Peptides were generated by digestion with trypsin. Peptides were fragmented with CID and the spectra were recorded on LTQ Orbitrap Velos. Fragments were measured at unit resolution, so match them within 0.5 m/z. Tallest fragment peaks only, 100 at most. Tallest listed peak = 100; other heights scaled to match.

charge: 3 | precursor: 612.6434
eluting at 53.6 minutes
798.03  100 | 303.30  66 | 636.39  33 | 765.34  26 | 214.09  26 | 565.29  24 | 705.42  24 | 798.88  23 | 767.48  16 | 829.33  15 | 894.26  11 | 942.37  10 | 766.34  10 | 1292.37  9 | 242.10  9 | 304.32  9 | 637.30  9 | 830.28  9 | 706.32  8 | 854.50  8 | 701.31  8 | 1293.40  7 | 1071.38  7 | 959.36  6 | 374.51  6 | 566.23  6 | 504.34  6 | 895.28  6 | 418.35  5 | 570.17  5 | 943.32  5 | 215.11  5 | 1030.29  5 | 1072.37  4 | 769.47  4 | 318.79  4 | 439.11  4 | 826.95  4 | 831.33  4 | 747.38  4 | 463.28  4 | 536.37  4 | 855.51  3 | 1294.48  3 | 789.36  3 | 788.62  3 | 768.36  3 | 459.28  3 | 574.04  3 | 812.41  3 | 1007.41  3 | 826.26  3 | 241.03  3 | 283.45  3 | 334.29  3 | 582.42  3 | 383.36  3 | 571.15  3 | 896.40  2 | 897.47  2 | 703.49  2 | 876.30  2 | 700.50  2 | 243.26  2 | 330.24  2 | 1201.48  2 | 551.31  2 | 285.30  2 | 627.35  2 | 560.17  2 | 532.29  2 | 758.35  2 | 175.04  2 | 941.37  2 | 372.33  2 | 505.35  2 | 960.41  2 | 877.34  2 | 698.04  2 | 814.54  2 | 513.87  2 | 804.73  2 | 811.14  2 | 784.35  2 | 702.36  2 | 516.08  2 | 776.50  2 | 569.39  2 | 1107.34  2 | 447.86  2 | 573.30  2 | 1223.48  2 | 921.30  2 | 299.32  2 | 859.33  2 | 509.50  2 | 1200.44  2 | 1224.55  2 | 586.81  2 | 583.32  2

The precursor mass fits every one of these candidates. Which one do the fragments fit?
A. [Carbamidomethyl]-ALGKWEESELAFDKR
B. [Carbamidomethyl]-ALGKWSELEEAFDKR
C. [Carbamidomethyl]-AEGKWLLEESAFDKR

B, which is [Carbamidomethyl]-ALGKWSELEEAFDKR.

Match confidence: probable, 85%
Fragment assignments: 798.03 is y13++; 303.30 is y2+; 636.39 is y5+ or b11++; 765.34 is y6+; 214.09 is a2+ or b4++; 565.29 is y4+; 705.42 is y11++; 767.48 is b13++; 829.33 is b7+; 894.26 is y7+; 942.37 is b8+; 766.34 is y6+ M+1; 242.10 is b2+; 830.28 is b7+ M+1; 854.50 is y14++; 1071.38 is b9+; 566.23 is y4+ M+1; 504.34 is y8++; 895.28 is y7+ M+1; 418.35 is y3+; 943.32 is b8+ M+1; 1072.37 is b9+ M+1; 769.47 is y12++; 747.38 is y6-H2O+; 536.37 is b9++; 1007.41 is y8+; 175.04 is y1+